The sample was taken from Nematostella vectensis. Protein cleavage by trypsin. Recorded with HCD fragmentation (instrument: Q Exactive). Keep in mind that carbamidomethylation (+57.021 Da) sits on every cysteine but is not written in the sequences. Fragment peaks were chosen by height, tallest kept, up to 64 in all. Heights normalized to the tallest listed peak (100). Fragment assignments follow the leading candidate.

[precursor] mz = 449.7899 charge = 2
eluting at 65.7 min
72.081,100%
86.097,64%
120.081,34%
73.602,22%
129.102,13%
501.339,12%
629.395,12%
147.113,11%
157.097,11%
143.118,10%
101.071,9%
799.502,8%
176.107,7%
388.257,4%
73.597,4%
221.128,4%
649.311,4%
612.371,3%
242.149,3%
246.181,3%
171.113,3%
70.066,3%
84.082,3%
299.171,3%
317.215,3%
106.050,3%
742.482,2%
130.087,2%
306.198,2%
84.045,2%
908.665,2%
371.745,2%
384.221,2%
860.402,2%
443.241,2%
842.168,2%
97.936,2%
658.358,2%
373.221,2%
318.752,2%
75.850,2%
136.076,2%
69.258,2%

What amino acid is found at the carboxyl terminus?
Lysine (K)

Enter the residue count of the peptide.
The peptide has 9 residues.

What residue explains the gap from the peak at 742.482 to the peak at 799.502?
The two peaks differ by 57.020; this matches glycine (G), residue mass 57.021.

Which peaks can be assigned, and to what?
{"y1 +K": 147.113, "y2 +V": 246.181, "y3 +A": 317.215, "y4 +A": 388.257, "y5 +I": 501.339, "y6 +Q": 629.395, "y7 +L": 742.482, "y7^2": 371.745, "y8 +G": 799.502, "b2 +VG": 157.097, "y1-NH3": 130.087, "y6-NH3": 612.371, "a2": 129.102, "internal GL-CO": 143.118, "internal GL": 171.113, "internal LQ": 242.149, "internal GLQ": 299.171, "internal QIAA": 384.221, "V immonium": 72.081, "Q-NH3 immonium": 84.045, "K-NH3 immonium": 84.082, "L/I immonium": 86.097, "Q immonium": 101.071}

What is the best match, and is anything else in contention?
VGLQIAAVK
Probability: 0.99

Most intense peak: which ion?
m/z: 72.081 | Ion: V immonium | Description: the immonium ion of valine